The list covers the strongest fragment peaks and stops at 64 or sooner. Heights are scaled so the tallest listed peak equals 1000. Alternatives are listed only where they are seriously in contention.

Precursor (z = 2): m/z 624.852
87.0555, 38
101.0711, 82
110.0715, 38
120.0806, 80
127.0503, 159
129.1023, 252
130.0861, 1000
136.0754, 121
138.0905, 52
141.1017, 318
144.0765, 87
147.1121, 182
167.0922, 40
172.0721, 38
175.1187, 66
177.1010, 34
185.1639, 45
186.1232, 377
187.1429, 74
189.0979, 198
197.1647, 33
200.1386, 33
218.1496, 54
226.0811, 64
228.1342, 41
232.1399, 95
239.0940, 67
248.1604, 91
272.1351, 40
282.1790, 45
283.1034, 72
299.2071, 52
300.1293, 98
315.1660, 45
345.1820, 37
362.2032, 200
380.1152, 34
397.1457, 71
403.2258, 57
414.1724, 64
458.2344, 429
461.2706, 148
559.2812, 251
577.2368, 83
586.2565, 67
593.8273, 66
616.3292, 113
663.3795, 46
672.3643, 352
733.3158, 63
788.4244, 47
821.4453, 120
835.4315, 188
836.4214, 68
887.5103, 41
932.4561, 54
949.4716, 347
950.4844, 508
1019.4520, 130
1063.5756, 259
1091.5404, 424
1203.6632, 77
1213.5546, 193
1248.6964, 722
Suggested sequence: [Carbamidomethyl]-KLENFVVNTK, probability 0.45 or K[Carbamidomethyl]LENFVVNTK, probability 0.40
Too few site-determining ions to place the modification firmly.
Measured neutral mass: 1247.689 Da
Interpreted peaks for the leading candidate: 87.0555 [imm. N] | 120.0806 [imm. F] | 129.1023 [y1-18] | 130.0861 [y1-17] | 147.1121 [y1] | 186.1232 [b1] | 248.1604 [y2] | 282.1790 [b2-17] | 299.2071 [b2] | 315.1660 [int VNT] | 345.1820 [b5^2+] | 362.2032 [y3] | 461.2706 [y4] | 616.3292 [precursor-17^2+] | 788.4244 [b6] | 821.4453 [y7] | 950.4844 [y8] | 1063.5756 [y9] | 1248.6964 [precursor]

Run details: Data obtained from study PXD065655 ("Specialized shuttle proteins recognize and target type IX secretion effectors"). Sampled organism(s): Flavobacterium johnsoniae. The study asks which PorP/SprF-like shuttle proteins recognize Type B C-terminal domains (CTDs) of type IX secretion substrates in Flavobacterium johnsoniae. Strains producing sfGFP fused to various CTDs, or periplasmic sfGFP as a control, were cross-linked and anti-GFP pull-downs were analysed by label-free quantitative proteomics, with three biological replicates each injected three times. Conditions of this sample: strain: CJ1827 (streptomycin-resistant derivative of ATCC 17061); material: cell lysate; medium: Casitone Yeast Extract (CYE); extract: anti-GFP co-immunoprecipitation after DSSO cross-linking. The protease used was trypsin. The peptides were measured on Q Exactive Plus. Note that fragments of known charge are reported as if singly charged.